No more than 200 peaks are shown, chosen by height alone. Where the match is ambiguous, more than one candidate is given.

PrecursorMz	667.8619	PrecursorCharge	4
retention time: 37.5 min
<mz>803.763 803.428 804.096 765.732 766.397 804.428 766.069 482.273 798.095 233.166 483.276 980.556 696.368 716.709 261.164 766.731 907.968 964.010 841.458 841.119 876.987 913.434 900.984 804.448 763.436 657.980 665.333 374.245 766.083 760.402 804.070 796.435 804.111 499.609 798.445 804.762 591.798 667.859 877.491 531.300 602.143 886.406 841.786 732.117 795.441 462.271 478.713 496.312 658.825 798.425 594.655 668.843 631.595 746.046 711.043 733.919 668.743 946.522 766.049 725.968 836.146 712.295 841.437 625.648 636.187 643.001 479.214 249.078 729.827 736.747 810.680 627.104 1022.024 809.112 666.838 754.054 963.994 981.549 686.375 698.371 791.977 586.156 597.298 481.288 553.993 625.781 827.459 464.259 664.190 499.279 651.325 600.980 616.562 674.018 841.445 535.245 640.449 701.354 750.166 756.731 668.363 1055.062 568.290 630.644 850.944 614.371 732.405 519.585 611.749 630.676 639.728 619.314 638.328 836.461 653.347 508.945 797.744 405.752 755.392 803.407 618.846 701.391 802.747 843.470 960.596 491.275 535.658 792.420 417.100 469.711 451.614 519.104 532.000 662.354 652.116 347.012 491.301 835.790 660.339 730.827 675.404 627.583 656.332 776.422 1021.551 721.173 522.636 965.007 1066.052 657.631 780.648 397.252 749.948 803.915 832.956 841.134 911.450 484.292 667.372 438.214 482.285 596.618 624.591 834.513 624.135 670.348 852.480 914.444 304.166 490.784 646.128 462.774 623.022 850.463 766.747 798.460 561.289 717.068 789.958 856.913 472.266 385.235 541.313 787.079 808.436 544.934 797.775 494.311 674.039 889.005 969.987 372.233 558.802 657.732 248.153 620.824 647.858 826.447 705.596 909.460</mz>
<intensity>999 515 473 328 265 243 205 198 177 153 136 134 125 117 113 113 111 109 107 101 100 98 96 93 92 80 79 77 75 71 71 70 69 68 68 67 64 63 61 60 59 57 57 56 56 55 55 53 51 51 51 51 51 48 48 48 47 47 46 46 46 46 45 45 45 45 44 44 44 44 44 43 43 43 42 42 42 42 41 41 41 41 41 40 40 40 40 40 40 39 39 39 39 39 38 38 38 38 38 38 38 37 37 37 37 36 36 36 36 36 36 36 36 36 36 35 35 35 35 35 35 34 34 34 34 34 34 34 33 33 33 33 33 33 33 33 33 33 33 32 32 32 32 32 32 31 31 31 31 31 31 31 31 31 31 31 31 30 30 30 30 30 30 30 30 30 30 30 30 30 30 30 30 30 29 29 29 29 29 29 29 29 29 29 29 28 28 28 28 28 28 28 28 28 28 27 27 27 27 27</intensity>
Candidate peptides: {"FIIFEEHTQSPIFVGKVVDPTHK": "99%"}
Modified residues: none
Chemical formula: C126H190N30O34
Theoretical neutral mass: 2667.4061 Da
Precursor error: +4.6 ppm
Intensity explained: 42%
Backbone bonds with an ion: 14 of 22
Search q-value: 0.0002
Observed mass: 2667.418 Da
Order not fixed by the main ion series: T8-P11, I12-V14, P20-H22
Ion assignments: 233.166 -> a2, 261.164 -> b2, 304.166 -> int(FVG), 374.245 -> b3, 462.271 -> y8^2, 462.774 -> y8^2 13C, 464.259 -> y4-18, 482.273 -> y4, 483.276 -> y4 13C, 490.784 -> y9^2, 597.298 -> y5, 630.676 -> y17^3, 656.332 -> b11-18^2, 665.333 -> b11^2, 667.859 -> precursor^4, 696.368 -> y6, 716.709 -> y19^3, 765.732 -> y20^3, 766.069 -> y20^3 13C, 766.397 -> y20^3 13C2, 766.731 -> y20^3 13C3, 795.441 -> y7, 803.428 -> y21^3, 803.763 -> y21^3 13C, 804.096 -> y21^3 13C2, 804.428 -> y21^3 13C3, 841.119 -> y22^3, 841.437 -> b22^3, 876.987 -> y16^2, 877.491 -> y16^2 13C, 980.556 -> y9, 1066.052 -> y19-17^2

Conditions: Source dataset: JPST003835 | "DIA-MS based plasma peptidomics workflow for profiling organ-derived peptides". Derived from Mus musculus. Experimental condition: material: liver; extract: endogenous peptide extract. Measurement was carried out with no protease digestion. The peptides were measured on timsTOF HT.